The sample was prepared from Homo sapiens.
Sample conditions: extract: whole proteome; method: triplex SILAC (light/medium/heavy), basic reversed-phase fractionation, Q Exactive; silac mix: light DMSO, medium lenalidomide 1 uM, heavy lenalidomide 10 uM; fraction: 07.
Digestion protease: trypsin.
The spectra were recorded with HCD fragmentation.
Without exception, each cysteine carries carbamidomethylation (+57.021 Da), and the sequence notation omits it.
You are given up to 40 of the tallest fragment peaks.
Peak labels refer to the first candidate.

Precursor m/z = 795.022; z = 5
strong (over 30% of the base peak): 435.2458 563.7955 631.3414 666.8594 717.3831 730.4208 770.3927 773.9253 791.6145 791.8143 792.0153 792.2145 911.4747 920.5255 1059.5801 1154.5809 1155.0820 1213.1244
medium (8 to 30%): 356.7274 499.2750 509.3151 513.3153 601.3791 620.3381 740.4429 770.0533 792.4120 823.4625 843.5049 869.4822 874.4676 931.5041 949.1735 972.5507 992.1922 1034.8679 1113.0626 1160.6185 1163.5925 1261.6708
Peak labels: 435.2458 -> b_7++, 499.2750 -> b_8++, 513.3153 -> b_4, 563.7955 -> b_9++, 601.3791 -> y_5, 620.3381 -> b_10++, 631.3414 -> y_11++, 666.8594 -> y_12++, 717.3831 -> y_13++, 730.4208 -> y_6, 740.4429 -> b_6, 773.9253 -> y_14++, 791.6145 -> parent-NH3^5, 791.8143 -> parent-NH3^5 isotope, 792.0153 -> parent-NH3^5 2nd isotope, 792.2145 -> parent-NH3^5 3rd isotope, 823.4625 -> y_15++, 843.5049 -> y_7, 869.4822 -> b_7, 911.4747 -> y_25+++, 949.1735 -> y_26+++, 972.5507 -> y_8, 992.1922 -> y_27+++, 1034.8679 -> y_28+++, 1059.5801 -> y_9, 1113.0626 -> b_19++, 1154.5809 -> b_20-H2O++, 1155.0820 -> b_20-NH3++, 1160.6185 -> y_10, 1163.5925 -> b_20++, 1213.1244 -> b_21++, 1261.6708 -> y_11
Proposed sequence: KRLDQVEQELNELRETEGGTVLTATTSELEAINKR
Estimated confidence: high
Other possibilities: n/a
Mods: none; Monoisotopic mass: 3970.0607 Da; Intensity explained: 85%; Cleavages seen: 18 of 34; Protein: Structural maintenance of chromosomes protein 3 (SMC3, Q9UQE7); Residues: 838-872; Precursor neutral mass: 3970.074 Da; Residues whose order the peaks leave open: K1-D4, Q5-V6, N11-G19, A31-R35